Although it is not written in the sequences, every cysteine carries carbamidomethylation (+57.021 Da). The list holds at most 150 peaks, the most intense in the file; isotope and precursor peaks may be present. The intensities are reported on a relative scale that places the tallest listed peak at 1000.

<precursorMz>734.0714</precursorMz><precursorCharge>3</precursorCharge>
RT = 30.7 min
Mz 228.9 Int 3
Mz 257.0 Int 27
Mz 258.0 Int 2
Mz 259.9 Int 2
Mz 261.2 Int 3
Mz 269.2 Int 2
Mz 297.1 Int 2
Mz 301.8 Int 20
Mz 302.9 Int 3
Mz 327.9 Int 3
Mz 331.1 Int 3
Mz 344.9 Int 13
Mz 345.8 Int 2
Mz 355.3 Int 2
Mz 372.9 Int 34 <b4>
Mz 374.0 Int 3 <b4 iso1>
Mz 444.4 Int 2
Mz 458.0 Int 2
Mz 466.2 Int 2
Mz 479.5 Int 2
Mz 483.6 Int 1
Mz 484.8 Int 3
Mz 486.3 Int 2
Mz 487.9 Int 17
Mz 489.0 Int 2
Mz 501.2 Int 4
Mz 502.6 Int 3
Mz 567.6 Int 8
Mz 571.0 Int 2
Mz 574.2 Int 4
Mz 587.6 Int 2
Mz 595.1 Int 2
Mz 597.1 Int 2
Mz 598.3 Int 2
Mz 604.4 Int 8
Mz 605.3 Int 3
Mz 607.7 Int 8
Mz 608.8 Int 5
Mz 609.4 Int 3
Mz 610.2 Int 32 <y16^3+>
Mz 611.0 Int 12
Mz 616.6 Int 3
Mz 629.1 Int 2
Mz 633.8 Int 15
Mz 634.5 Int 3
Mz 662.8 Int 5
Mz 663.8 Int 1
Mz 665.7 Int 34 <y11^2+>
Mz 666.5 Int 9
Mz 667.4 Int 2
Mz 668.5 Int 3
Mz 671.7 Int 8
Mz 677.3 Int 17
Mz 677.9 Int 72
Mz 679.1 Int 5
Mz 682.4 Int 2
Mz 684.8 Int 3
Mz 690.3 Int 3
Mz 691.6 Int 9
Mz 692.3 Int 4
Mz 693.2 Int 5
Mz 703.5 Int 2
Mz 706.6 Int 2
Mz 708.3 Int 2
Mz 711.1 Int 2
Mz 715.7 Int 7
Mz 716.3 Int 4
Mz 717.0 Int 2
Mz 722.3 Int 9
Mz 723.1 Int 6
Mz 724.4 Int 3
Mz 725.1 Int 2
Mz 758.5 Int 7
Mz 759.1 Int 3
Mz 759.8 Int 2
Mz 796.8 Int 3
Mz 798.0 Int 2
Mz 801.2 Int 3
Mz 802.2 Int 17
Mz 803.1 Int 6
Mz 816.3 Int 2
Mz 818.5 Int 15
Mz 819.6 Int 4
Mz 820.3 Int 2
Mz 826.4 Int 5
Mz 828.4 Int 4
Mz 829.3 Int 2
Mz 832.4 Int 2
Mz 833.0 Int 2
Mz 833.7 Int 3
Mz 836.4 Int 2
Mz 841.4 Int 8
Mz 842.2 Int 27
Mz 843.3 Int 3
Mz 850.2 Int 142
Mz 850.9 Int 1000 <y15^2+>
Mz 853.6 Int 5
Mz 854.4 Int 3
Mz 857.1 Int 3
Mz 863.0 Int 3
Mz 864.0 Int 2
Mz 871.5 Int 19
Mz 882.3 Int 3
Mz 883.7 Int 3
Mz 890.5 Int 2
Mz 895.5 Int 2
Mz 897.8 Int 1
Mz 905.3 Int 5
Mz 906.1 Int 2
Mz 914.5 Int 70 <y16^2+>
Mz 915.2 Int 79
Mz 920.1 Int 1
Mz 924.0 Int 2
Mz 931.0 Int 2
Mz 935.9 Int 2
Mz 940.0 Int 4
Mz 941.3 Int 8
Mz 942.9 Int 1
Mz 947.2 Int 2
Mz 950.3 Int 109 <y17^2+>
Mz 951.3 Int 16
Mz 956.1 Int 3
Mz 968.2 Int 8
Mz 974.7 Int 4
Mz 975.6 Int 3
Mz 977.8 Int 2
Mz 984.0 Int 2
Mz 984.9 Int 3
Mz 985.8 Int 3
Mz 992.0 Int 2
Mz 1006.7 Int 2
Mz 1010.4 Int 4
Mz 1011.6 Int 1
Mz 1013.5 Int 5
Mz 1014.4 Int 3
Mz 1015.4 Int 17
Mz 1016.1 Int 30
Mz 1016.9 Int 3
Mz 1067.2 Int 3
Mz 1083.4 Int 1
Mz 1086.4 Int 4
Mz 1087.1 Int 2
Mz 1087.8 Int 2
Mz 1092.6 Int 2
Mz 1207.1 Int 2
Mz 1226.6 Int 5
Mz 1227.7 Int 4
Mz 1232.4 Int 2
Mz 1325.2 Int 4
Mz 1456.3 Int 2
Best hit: GLMAKPSGEIIERPITANFR, probability 90%
Mods: none | Calculated mass: 2199.1834 Da | Share of listed intensity explained: 57% | Bonds covered: 4 of 19 | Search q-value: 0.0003 | Organism: Akkermansia muciniphila | Neutral mass: 2199.192 Da | Order not shown by the fragments: G1-M3, P6-E9, I10-R20

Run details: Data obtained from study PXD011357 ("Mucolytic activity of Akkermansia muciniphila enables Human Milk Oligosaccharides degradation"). The sample originates from Akkermansia muciniphila ATCC BAA-835. Sample conditions: strain: Muc T (ATCC BAA-835); material: cells; genotype: wild type; medium: basal medium with 0.5% purified mucin; time: 15 h. The proteins underwent trypsin digestion. The measurements used LTQ Orbitrap as the mass spectrometer and CID for fragmentation. Fragment m/z values are accurate only to about 0.5.